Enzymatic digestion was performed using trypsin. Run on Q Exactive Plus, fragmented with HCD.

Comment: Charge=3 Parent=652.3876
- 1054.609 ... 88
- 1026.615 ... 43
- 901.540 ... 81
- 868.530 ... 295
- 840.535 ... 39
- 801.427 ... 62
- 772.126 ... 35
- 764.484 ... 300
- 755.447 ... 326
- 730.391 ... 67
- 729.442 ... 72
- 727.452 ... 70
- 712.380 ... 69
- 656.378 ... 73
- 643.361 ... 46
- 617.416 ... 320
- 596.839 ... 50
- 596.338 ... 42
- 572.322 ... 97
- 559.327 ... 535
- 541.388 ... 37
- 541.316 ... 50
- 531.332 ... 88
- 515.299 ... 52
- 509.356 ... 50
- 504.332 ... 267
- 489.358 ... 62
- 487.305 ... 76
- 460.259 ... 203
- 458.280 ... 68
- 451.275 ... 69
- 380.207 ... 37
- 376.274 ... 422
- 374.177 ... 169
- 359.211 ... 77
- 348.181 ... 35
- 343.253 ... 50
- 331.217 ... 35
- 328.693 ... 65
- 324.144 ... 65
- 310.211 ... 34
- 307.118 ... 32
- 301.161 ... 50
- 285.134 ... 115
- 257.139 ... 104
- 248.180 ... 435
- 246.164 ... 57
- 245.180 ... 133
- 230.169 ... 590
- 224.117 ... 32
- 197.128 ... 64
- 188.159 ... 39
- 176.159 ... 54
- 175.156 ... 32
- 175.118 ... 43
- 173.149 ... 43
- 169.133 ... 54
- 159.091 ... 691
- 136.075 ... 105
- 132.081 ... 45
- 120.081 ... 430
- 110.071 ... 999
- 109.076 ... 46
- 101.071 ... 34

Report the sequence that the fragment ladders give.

The uncharged mass of the precursor at m/z 652.3876 (3+) is 1954.141 Da.

With water plus a proton (19.018) as the starting point, the y ladder from the C-terminus reads:
y1 376.274: +357.256 = K(+229.16)
y2 504.332: +128.058 = Q
y3 617.416: +113.084 = L/I
y4 764.484: +147.068 = F
y5 901.540: +137.056 = H
Subtract the last y ion from the whole peptide (MH+): 1053.61 = a gap, left open

b ladder (N-terminus first), start = proton (1.007):
b1 359.211: +358.204 = E with the terminal +229.16
b2 460.259: +101.048 = T
b3 559.327: +99.068 = V
b4 656.378: +97.051 = P
b5 755.447: +99.069 = V
b6 868.530: +113.083 = L/I
b7 1054.609: +186.079 = W

Peptide match (+229.16)-ETVPVLWHFLQK(+229.16); calc. mass 1954.145 Da. The masses do not tell L from I, so that choice is not read from the ladders.

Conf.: firm, 99%
Fragment assignments: 101.07 = Imm-Q, 110.07 = Imm-H, 120.08 = Imm-F, 159.09 = Imm-W, 169.13 = internal-VP-CO, 197.13 = internal-VP, 230.17 = tag ion, 257.14 = internal-HF-CO, 285.13 = internal-HF, 310.21 = internal-PVL, 324.14 = internal-WH, 331.22 = a1, 359.21 = b1, 376.27 = y1, 451.28 = y5++, 460.26 = b2, 487.31 = y2-NH3, 504.33 = y2, 531.33 = a3, 541.32 = b3-H2O, 559.33 = b3, 596.34 = b8++, 596.84 = b8++ isotope, 617.42 = y3, 656.38 = b4, 727.45 = a5, 755.45 = b5, 764.48 = y4, 840.54 = a6, 868.53 = b6, 901.54 = y5, 1026.62 = a7, 1054.61 = b7